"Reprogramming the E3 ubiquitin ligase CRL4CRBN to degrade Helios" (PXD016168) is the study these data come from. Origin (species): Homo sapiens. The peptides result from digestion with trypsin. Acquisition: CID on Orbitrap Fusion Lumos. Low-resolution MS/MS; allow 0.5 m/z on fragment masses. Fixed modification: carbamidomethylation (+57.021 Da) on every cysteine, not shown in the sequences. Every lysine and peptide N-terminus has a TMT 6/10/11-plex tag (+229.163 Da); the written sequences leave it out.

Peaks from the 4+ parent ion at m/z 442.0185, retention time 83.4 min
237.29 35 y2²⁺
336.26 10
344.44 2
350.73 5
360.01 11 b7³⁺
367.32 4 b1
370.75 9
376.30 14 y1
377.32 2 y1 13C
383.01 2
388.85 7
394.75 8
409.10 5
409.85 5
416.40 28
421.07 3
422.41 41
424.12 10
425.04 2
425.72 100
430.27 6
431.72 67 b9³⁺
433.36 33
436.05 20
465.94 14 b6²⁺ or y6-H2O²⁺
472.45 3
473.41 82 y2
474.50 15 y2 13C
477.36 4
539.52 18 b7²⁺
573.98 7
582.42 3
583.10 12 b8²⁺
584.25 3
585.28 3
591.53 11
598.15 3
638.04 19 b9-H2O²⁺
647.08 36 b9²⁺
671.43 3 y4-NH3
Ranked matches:
  HIISHLFSQPK	0.99
PTMs: only the fixed ones | Mass error: -0.2 ppm | Backbone bonds with an ion: 5 of 10 | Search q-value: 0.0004 | Source protein: Nuclear pore complex protein Nup160 (NUP160, Q12769) | Observed mass: 1764.045 Da | Residues whose order the peaks leave open: I2-F7